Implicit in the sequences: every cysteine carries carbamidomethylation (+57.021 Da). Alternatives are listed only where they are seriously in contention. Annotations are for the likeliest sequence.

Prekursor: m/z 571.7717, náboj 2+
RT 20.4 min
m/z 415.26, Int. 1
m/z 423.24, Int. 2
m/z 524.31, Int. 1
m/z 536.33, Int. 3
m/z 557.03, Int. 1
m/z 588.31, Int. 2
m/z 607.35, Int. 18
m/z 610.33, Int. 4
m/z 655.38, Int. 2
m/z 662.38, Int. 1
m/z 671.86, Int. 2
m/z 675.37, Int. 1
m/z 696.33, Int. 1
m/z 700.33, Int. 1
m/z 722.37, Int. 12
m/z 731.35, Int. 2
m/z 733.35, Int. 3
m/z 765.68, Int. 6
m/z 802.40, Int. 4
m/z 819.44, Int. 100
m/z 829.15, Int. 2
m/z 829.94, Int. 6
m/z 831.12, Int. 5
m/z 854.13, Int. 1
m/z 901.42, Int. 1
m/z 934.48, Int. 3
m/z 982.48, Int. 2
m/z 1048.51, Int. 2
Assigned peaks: 423.24 (y3+ +FTR), 536.33 (y4+ +L), 607.35 (y5+ +A), 722.37 (y6+ +D), 819.44 (y7+ +P), 982.48 (y8+ +Y), 802.40 (y7-NH3+)
Proposed peptides:
1) CYPDALFTR, 99%
Mods: only the fixed ones
Calculated mass: 1141.5226 Da
Mass error: +5.4 ppm
Explained intensity: 74%
Cleavages seen: 6 of 8
Protein match: 1,3-beta-glucanosyltransferase (P43SY_004664, A0AAD5M1V6)
Protein positions: 176-184
Neutral mass: 1141.529 Da
Residues the ladder does not order: F7-R9

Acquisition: Organism: Pythium sp. PV So7. Proteolysis: trypsin. Mass spectrometer used: Bruker Daltonics micrOTOF series.